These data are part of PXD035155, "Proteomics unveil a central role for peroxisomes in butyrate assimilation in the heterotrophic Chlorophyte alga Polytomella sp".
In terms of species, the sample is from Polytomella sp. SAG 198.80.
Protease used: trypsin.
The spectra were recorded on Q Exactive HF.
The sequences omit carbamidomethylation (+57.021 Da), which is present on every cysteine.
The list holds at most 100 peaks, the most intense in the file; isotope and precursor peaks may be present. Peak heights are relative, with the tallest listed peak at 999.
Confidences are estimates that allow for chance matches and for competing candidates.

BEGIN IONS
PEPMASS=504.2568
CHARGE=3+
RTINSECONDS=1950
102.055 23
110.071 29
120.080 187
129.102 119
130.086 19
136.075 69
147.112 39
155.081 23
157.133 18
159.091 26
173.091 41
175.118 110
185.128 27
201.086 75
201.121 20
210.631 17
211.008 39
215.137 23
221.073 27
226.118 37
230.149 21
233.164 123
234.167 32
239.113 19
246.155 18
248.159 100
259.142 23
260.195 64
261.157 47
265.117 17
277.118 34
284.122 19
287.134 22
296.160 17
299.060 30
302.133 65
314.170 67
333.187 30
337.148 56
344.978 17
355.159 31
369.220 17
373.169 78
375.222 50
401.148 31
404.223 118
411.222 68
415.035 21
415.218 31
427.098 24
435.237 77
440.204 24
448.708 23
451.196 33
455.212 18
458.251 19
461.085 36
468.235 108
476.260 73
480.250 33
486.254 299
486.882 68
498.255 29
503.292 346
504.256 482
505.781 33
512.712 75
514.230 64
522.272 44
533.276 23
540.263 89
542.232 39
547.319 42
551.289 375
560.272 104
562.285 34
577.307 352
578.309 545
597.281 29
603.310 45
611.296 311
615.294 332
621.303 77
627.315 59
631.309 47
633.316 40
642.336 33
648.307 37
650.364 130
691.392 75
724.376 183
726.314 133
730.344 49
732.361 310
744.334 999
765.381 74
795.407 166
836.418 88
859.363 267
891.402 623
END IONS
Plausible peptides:
- TAEIATEALAEYTK [almost certain]
Error: -5.1 ppm
Matched intensity: 21%
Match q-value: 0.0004
Observed mass: 1509.749 Da
Stretches of unproven order: T1-A2, T6-A8
Peak identities: Imm-E at 102.055, y1-H2O at 129.102, y1-NH3 at 130.086, Imm-Y at 136.075, y1 at 147.112, b2-H2O at 155.081, b2 at 173.091, y2-H2O at 230.149, y2 at 248.159, b3-H2O at 284.122, b3 at 302.133, y3 at 411.222, b4 at 415.218, b5 at 486.254, parent-H2O+++ at 498.255, parent+++ at 504.256, y4 at 540.263, y5 at 611.296, y6 at 724.376